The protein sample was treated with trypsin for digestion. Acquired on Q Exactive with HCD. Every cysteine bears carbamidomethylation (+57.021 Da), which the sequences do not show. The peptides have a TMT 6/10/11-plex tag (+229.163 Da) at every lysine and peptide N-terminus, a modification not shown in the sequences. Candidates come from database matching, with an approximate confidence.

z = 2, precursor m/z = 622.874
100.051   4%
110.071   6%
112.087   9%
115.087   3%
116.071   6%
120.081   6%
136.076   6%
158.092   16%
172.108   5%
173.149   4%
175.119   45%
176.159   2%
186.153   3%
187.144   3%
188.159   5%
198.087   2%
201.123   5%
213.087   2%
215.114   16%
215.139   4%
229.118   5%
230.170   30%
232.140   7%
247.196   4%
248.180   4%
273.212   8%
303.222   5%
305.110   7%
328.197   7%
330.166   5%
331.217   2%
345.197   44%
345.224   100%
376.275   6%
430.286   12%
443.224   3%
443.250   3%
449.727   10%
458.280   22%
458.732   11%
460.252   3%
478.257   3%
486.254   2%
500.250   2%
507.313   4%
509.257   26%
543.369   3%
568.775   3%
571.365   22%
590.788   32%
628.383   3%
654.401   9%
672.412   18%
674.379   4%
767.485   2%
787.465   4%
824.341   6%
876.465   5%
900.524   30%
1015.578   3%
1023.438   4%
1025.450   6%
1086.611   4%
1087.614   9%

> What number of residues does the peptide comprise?
It contains 9 residues.

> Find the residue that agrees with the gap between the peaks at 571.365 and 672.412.
The peaks are 101.047 apart, matching threonine (T) with residue mass 101.048.

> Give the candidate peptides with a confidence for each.
DILTIDIGR (confidence 99%)

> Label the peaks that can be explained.
  175.119 y1
  232.140 y2
  345.224 y3
  460.252 y4
  674.379 y6
  787.465 y7
  345.197 b1
  458.280 b2
  571.365 b3
  672.412 b4
  900.524 b6
  158.092 y1-NH3
  215.114 y2-NH3
  328.197 y3-NH3
  443.224 y4-NH3
  654.401 b4-H2O
  767.485 b5-H2O
  430.286 a2
  543.369 a3
  187.144 LT-CO internal
  201.123 ID-CO internal
  215.139 LT internal
  229.118 ID internal
  330.166 TID internal
  443.250 LTID internal
  112.087 R-NH3 immonium
  230.170 whole tag